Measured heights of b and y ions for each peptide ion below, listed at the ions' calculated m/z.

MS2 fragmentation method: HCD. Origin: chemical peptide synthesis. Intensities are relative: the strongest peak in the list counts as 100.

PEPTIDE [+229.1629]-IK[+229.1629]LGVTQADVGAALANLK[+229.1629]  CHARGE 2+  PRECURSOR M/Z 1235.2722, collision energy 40
mz[343.254]=38 = b1
mz[376.276]=100 = y1
mz[489.360]=38 = y2
mz[603.403]=40 = y3
mz[674.440]=27 = y4
mz[692.932]=56 = b9 2+
mz[700.512]=71 = b2
mz[742.466]=14 = b10 2+
mz[770.977]=33 = b11 2+
mz[787.524]=16 = y5
mz[806.495]=23 = b12 2+
mz[813.596]=25 = b3
mz[842.014]=14 = b13 2+
mz[858.561]=11 = y6
mz[870.618]=34 = b4
mz[969.686]=28 = b5
mz[986.620]=19 = y8
mz[1085.688]=20 = y9
mz[1198.792]=20 = b7
mz[1200.715]=8 = y10
mz[1269.829]=12 = b8
mz[1384.856]=46 = b9
mz[1483.925]=9 = b10
mz[1540.946]=10 = b11

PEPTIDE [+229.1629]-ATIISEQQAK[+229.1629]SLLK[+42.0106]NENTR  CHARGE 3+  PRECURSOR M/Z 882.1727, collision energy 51
mz[175.119]=30 = y1
mz[276.167]=9 = y2
mz[301.207]=76 = b1
mz[390.210]=14 = y3
mz[402.255]=100 = b2
mz[515.339]=49 = b3
mz[519.252]=4 = y4
mz[628.423]=17 = b4
mz[633.295]=4 = y5
mz[715.455]=8 = b5
mz[803.401]=3 = y6
mz[844.498]=4 = b6
mz[916.485]=2 = y7
mz[972.556]=3 = b7
mz[1100.615]=2 = b8
mz[1116.601]=1 = y9

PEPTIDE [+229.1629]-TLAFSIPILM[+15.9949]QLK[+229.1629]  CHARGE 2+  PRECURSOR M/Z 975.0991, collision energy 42
mz[331.218]=56 = b1
mz[376.276]=47 = y1
mz[444.302]=56 = b2
mz[489.360]=28 = y2
mz[515.339]=82 = b3
mz[544.341]=1 = y7 2+
mz[617.418]=19 = y3
mz[644.399]=2 = y9 2+
mz[662.407]=64 = b4
mz[749.440]=100 = b5
mz[764.454]=2 = y4
mz[862.524]=38 = b6
mz[877.538]=2 = y5
mz[959.576]=3 = b7
mz[1072.660]=9 = b8
mz[1087.675]=3 = y7
mz[1185.745]=3 = b9

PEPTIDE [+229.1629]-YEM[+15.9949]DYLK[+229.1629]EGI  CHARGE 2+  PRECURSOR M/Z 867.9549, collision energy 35
mz[393.234]=99 = b1
mz[522.276]=100 = b2
mz[669.312]=7 = b3
mz[675.424]=73 = y4
mz[709.375]=24 = b7 2+
mz[773.897]=23 = b8 2+
mz[784.339]=34 = b4
mz[788.508]=31 = y5
mz[802.408]=12 = b9 2+
mz[947.402]=9 = b5
mz[951.571]=86 = y6
mz[1060.486]=8 = b6
mz[1066.598]=20 = y7
mz[1213.634]=3 = y8
mz[1342.676]=3 = y9

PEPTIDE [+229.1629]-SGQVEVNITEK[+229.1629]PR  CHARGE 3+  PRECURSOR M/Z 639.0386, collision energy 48
mz[175.119]=20 = y1
mz[272.172]=27 = y2
mz[315.218]=3 = y3 2+
mz[317.202]=13 = b1
mz[374.224]=23 = b2
mz[379.740]=1 = y4 2+
mz[430.264]=1 = y5 2+
mz[486.806]=1 = y6 2+
mz[502.282]=100 = b3
mz[543.827]=1 = y7 2+
mz[601.351]=37 = b4
mz[629.430]=9 = y3
mz[730.393]=42 = b5
mz[758.472]=3 = y4
mz[829.462]=7 = b6
mz[859.520]=7 = y5
mz[943.505]=6 = b7
mz[972.604]=4 = y6
mz[1086.647]=6 = y7
mz[1185.715]=3 = y8
mz[1314.758]=2 = y9

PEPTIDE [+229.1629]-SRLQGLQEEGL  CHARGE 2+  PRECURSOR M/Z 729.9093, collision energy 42
mz[132.102]=43 = y1
mz[189.123]=39 = y2
mz[317.202]=55 = b1
mz[318.166]=1 = y3
mz[386.237]=28 = b5 2+
mz[442.779]=33 = b6 2+
mz[473.303]=19 = b2
mz[506.809]=100 = b7 2+
mz[571.330]=77 = b8 2+
mz[575.267]=2 = y5
mz[586.387]=13 = b3
mz[635.851]=33 = b9 2+
mz[664.362]=19 = b10 2+
mz[714.446]=10 = b4
mz[771.467]=17 = b5
mz[884.552]=24 = b6
mz[1012.610]=15 = b7
mz[1141.653]=10 = b8
mz[1270.695]=3 = b9

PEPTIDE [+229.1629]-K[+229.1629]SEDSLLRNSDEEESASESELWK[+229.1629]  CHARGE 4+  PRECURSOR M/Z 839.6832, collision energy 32
mz[281.681]=4 = y2 2+
mz[338.223]=3 = y3 2+
mz[376.276]=56 = y1
mz[402.255]=2 = b3 2+
mz[459.768]=14 = b4 2+
mz[503.284]=1 = b5 2+
mz[559.827]=2 = b6 2+
mz[562.355]=100 = y2
mz[568.649]=15 = b11 3+
mz[587.428]=2 = b1
mz[611.663]=3 = b12 3+
mz[616.369]=2 = b7 2+
mz[654.678]=7 = b13 3+
mz[675.439]=38 = y3
mz[694.419]=1 = b8 2+
mz[697.692]=17 = b14 3+
mz[726.702]=28 = b15 3+
mz[750.381]=25 = b16 3+
mz[779.392]=23 = b17 3+
mz[794.957]=1 = b10 2+
mz[804.482]=18 = y4
mz[813.401]=5 = y19 3+
mz[822.406]=26 = b18 3+
mz[851.417]=21 = b19 3+
mz[851.743]=21 = y20 3+
mz[852.470]=12 = b11 2+
mz[891.514]=26 = y5
mz[894.431]=24 = b20 3+
mz[894.758]=26 = y21 3+
mz[916.991]=4 = b12 2+
mz[918.530]=6 = b4
mz[932.126]=10 = b21 3+
mz[981.513]=8 = b13 2+
mz[994.152]=1 = b22 3+
mz[1020.556]=8 = y6
mz[1046.034]=18 = b14 2+
mz[1089.550]=17 = b15 2+
mz[1107.588]=10 = y7
mz[1125.068]=19 = b16 2+
mz[1168.584]=10 = b17 2+
mz[1178.625]=2 = y8
mz[1219.598]=5 = y19 2+
mz[1233.106]=11 = b18 2+
mz[1265.657]=2 = y9
mz[1276.622]=6 = b19 2+
mz[1277.111]=5 = y20 2+
mz[1341.143]=21 = b20 2+
mz[1341.633]=22 = y21 2+
mz[1397.685]=7 = b21 2+